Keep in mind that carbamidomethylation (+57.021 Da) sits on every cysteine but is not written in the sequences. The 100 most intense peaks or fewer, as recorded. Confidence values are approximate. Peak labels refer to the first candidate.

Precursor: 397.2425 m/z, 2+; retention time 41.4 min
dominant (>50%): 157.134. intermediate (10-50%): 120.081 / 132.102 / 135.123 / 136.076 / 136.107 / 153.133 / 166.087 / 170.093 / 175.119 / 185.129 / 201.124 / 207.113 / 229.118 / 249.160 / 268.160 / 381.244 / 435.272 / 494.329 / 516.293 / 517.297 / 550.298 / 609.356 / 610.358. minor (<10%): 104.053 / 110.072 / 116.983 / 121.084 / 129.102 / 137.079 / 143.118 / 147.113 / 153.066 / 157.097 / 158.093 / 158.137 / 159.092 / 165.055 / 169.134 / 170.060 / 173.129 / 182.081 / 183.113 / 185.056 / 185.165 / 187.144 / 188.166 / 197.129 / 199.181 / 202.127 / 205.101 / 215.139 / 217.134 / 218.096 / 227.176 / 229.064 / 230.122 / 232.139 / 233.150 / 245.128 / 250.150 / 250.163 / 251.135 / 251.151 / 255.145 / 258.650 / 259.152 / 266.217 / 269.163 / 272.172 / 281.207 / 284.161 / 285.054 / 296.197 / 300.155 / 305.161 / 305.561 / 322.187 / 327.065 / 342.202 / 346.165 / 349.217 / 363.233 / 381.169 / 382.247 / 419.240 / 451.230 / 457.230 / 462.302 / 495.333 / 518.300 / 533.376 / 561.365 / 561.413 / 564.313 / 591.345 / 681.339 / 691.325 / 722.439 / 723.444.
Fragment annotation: y1 +K[+6.0201] = 153.133, y2 +D = 268.160, y3 +L = 381.244, y4 +L = 494.329, y5 +D = 609.356, y6 +L = 722.439, b2 +AL = 185.129, b3 +D = 300.155, y1-H2O = 135.123, y1-NH3 = 136.107, y2-H2O = 250.150, y2-NH3 = 251.135, y3-H2O = 363.233, y5-H2O = 591.345, a2 = 157.134, LDL internal = 342.202, DLLD internal = 457.230, a2 isotope = 158.137, y2-H2O isotope = 251.151, y2 isotope = 269.163, y3 isotope = 382.247, y4 isotope = 495.333, y5 isotope = 610.358, y6 isotope = 723.444
Leading candidate: ALDLLDK[+6.0201]
Assignment confidence: 0.50
Alternatives: ALDLIDK[+6.0201] (prob. 0.50)
Precursor neutral mass: 792.470 Da

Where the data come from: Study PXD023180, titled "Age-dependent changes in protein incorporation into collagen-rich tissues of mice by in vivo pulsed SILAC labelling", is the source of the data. Origin (species): Mus musculus. The sample: treatment: pulsed SILAC heavy lysine diet. Enzyme used for proteolysis: trypsin. MS/MS fragmentation: HCD.